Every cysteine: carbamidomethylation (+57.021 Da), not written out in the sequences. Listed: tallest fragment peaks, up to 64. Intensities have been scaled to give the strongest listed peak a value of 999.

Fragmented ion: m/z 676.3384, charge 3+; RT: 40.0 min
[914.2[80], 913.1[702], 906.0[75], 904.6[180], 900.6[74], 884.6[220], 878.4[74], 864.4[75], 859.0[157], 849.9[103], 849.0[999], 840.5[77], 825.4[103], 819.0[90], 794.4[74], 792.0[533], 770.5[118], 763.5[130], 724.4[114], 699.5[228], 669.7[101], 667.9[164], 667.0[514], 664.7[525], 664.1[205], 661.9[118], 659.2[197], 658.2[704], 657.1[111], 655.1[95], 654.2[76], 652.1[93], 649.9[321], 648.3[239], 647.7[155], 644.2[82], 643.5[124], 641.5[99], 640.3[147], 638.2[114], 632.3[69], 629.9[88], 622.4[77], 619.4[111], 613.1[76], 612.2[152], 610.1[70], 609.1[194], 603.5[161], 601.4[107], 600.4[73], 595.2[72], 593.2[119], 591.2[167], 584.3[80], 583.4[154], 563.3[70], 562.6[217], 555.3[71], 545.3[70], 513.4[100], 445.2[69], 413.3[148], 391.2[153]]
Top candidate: DSGANGQVICSLTPHVPFK
Confidence: secure
PTMs: only the fixed ones
Formula: C88H139N25O28S
Theoretical neutral mass: 2025.9942 Da
Precursor error: -0.4 ppm
Backbone bonds with an ion: 12 of 18
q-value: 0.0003
Peak assignments:
[914.2[80] "none", 913.1[702] "y17(2+)", 906.0[75] "none", 904.6[180] "none", 900.6[74] "none", 884.6[220] "y16(2+)", 878.4[74] "none", 864.4[75] "none", 859.0[157] "none", 849.9[103] "none", 849.0[999] "y15(2+)", 840.5[77] "none", 825.4[103] "y7", 819.0[90] "b16(2+)", 794.4[74] "none", 792.0[533] "y14(2+)", 770.5[118] "none", 763.5[130] "y13(2+)", 724.4[114] "y6", 699.5[228] "y12(2+)", 669.7[101] "none", 667.9[164] "none", 667.0[514] "none", 664.7[525] "none", 664.1[205] "none", 661.9[118] "none", 659.2[197] "none", 658.2[704] "none", 657.1[111] "none", 655.1[95] "none", 654.2[76] "none", 652.1[93] "none", 649.9[321] "y11(2+)", 648.3[239] "none", 647.7[155] "none", 644.2[82] "none", 643.5[124] "none", 641.5[99] "none", 640.3[147] "none", 638.2[114] "none", 632.3[69] "none", 629.9[88] "none", 622.4[77] "none", 619.4[111] "none", 613.1[76] "b7-H2O+i", 612.2[152] "b7-H2O", 610.1[70] "none", 609.1[194] "none", 603.5[161] "none", 601.4[107] "none", 600.4[73] "none", 595.2[72] "none", 593.2[119] "none", 591.2[167] "none", 584.3[80] "none", 583.4[154] "none", 563.3[70] "none", 562.6[217] "none", 555.3[71] "none", 545.3[70] "b11(2+)", 513.4[100] "y9(2+)", 445.2[69] "b5", 413.3[148] "none", 391.2[153] "y3"]

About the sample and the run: Experimental condition: run type: standard; material: synthetic tryptic peptide pool. Run on Orbitrap Fusion ETD, fragmented with CID. MS2 resolution: low (0.5 m/z tolerance). The sample consists of synthetic peptides.